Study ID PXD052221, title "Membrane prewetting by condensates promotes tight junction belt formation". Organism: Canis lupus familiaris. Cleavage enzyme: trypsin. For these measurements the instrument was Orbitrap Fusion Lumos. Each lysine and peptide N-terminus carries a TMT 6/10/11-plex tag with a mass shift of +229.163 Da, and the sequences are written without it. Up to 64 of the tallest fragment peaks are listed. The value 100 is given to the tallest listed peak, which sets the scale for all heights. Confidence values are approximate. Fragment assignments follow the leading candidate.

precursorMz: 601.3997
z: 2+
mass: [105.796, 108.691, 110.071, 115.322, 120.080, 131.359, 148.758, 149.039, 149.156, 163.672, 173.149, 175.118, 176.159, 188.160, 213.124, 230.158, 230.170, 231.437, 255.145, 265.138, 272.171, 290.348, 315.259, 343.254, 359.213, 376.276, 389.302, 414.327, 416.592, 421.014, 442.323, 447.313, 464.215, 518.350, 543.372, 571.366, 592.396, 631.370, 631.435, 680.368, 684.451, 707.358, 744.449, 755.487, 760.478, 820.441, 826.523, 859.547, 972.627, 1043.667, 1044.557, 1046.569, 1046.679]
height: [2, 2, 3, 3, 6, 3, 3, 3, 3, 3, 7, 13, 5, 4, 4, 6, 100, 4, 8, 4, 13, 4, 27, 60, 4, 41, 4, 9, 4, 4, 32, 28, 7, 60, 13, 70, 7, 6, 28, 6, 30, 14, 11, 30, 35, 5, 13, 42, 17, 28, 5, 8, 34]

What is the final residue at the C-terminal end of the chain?
Lysine, symbol K.

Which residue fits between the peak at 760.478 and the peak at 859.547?
For a gap of 99.069, the match is valine (V), with residue mass 99.068.

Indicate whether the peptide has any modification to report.
None.

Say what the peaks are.
230.170 is intact tag; 315.259 is a1; 343.254 is b1; 376.276 is y1; 414.327 is a2; 442.323 is b2; 447.313 is y2; 518.350 is y3; 543.372 is a3; 571.366 is b3; 592.396 is p-18^2; 631.435 is y4; 684.451 is b4; 755.487 is b5; 760.478 is y5; 826.523 is b6; 859.547 is y6

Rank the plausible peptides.
LVEIAAK, 99%

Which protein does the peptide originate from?
Acyl-coenzyme A oxidase (ACOX1, A0A8P0SAP1), residues 494 to 500.